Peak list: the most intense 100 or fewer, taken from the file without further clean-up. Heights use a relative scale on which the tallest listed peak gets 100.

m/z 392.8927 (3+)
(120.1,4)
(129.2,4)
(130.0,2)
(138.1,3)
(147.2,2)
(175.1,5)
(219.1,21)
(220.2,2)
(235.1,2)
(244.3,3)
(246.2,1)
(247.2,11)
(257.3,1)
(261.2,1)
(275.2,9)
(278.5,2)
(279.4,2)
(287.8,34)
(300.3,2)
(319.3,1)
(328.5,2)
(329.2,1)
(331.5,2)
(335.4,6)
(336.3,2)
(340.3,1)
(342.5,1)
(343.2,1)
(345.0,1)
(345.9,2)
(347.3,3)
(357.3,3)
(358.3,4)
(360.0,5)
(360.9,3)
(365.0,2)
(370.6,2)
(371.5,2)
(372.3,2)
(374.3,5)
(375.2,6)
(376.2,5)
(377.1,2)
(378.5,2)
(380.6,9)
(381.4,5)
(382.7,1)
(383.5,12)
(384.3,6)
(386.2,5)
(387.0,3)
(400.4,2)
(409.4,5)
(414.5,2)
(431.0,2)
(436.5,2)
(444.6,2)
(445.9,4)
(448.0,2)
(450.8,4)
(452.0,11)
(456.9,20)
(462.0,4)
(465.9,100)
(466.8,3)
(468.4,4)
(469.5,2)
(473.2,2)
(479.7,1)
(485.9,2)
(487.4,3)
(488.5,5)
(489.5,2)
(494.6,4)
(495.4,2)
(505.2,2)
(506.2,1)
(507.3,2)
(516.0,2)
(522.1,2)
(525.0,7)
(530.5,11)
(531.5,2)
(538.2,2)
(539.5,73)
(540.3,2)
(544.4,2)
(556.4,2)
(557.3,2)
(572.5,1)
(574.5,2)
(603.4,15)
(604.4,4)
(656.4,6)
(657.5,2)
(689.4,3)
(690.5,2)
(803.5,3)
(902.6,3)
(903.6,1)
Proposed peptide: VFLKDSPDKK
Match confidence: secure, 99%
Modified residues: none | Formula: C54H89N13O16 | Monoisotopic mass: 1175.6550 Da
Labelled peaks: 147.2 [y1] | 275.2 [y2] | 487.4 [y4] | 287.8 [y5^2] | 689.4 [y6] | 409.4 [y7^2] | 465.9 [y8^2] | 539.5 [y9^2] | 247.2 [b2] | 488.5 [b4] | 603.4 [b5] | 902.6 [b8] | 452.0 [b8^2] | 516.0 [b9^2] | 456.9 [y8-18^2] | 530.5 [y9-18^2] | 219.1 [a2] | 120.1 [imm F] | 489.5 [b4 13C] | 604.4 [b5 13C] | 903.6 [b8 13C]

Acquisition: The sample: run type: fraction series; organism: Methanosaeta and Candidatus Velamenicoccus archaeovorus (enrichment culture); material: cells; medium: methanogenic medium with limonene as carbon source; fraction: gel slice 10. The protease used was trypsin. Instrument used: LTQ Orbitrap Velos. Fragmentation used: CID. MS2 resolution: low (0.5 m/z tolerance).